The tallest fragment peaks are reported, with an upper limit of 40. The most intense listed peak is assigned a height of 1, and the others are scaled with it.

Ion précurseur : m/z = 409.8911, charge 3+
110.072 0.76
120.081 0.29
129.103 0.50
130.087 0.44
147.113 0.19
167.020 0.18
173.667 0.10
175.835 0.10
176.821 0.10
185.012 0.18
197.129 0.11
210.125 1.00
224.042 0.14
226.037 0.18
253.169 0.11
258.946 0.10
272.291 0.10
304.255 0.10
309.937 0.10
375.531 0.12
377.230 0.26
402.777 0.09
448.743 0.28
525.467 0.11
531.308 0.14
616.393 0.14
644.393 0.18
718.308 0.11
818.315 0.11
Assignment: LRFNLHDNAK
Chance of being right: 0.90
Modifications: none
Calculated mass: 1226.6520 Da
Intensity explained: 48%
Backbone bonds with an ion: 4 of 9
Source protein: PTS system beta-glucoside-specific EIIBCA component (bglP, P40739)
Position in protein: 30-39
Organism: Bacillus subtilis
Observed mass: 1226.651 Da
Residues the ladder does not order: L1-N4, H6-D7, N8-A9
Explained peaks:
| m/z | ion |
|---|---|
| 110.072 | Imm-H |
| 129.103 | y1-18 |
| 130.087 | y1-17 |
| 120.081 | Imm-F |
| 448.743 | b7^2 |
| 147.113 | y1 |
| 644.393 | b5 |
| 531.308 | b4 |
| 616.393 | a5 |
| 253.169 | b2-17 |

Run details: Species: Bacillus subtilis subsp. subtilis str. 168. Sample conditions: strain: 168. Protein cleavage by trypsin. What were the spectra measured on? Q Exactive.